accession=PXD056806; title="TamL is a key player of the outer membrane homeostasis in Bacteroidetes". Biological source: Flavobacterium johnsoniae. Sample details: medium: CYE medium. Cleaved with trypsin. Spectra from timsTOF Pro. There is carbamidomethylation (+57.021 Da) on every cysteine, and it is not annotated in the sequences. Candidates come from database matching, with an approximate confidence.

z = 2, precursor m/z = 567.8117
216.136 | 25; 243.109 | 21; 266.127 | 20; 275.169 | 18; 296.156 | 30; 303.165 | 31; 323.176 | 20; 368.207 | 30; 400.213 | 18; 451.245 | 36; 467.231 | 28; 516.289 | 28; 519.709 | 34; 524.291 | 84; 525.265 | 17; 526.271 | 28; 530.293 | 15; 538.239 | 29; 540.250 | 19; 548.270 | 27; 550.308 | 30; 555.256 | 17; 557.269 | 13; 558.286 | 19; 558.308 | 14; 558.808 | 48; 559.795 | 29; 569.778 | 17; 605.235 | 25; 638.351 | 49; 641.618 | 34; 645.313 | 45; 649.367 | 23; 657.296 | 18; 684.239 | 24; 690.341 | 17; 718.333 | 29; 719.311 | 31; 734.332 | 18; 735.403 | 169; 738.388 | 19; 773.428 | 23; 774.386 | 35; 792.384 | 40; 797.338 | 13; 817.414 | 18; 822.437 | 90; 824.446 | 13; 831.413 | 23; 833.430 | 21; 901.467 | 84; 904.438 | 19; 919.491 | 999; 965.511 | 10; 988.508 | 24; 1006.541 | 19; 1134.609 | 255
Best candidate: SKPSPIYSQK, probability 99%
Modified residues: none | Elemental formula: C51H83N13O16 | Monoisotopic mass: 1133.6081 Da | Error: +0.7 ppm | Bonds covered: 9 of 9 | Protein match: 3-hydroxyacyl-CoA dehydrogenase (SAMN05444388_102309, A0A1M5IZE1) | Order taken from the database: none
Fragment annotation:
mz,ion
216.136,b2
275.169,y2
296.156,b3-NH3
368.207,y6++
400.213,b4
451.245,y8-H2O++
524.291,y9++
525.265,y4
558.808,prec-H2O++
638.351,y5
735.403,y6
773.428,b7
822.437,y7
901.467,y8-H2O
919.491,y8
988.508,b9
1134.609,prec